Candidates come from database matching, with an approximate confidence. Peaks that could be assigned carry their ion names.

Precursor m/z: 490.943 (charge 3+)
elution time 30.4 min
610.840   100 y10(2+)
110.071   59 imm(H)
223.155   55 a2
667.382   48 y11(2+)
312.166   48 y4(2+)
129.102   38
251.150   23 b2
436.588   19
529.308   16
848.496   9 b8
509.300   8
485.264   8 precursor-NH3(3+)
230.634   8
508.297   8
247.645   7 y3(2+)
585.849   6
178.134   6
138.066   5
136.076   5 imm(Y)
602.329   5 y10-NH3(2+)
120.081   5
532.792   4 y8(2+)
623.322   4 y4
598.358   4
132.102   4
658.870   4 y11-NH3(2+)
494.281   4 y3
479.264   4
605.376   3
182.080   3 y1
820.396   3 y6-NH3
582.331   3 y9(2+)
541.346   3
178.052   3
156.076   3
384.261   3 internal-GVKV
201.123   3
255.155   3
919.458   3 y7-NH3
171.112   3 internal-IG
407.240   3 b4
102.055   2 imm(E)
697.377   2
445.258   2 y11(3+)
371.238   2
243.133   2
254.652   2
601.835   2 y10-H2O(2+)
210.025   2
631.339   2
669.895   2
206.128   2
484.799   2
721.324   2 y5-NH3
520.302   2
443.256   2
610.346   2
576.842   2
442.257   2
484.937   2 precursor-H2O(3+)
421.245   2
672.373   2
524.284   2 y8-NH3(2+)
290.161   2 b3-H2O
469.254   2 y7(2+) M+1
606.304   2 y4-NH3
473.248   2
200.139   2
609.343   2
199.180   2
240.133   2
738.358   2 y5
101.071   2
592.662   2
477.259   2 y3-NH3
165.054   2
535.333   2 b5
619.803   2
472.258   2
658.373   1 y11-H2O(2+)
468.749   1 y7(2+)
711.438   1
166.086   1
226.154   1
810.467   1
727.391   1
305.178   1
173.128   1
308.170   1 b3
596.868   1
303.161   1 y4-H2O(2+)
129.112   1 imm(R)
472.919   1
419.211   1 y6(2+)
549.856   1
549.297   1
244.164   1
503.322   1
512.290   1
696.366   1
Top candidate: HIGVKVVDERRY [confident, 99%]
Modifications: none | Elemental formula: C65H107N21O18 | Monoisotopic mass: 1469.8103 Da | Backbone bonds with an ion: 10 of 11 | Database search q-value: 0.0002 | Protein: Inositol polyphosphate 5-phosphatase OCRL (OCRL, Q01968) | Position in protein: 532-543

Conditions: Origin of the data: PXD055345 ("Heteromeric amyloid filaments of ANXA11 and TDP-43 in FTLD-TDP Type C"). The sample derives from Homo sapiens. Sample conditions: material: prefrontal cortex, sarkosyl-insoluble filament extract; clinical group: FTLD-TDP type C; extract: sarkosyl-insoluble, chymotrypsin digest; fraction: 3. Protease used: chymotrypsin. Fragmentation was carried out by HCD, with Q Exactive Plus as the instrument.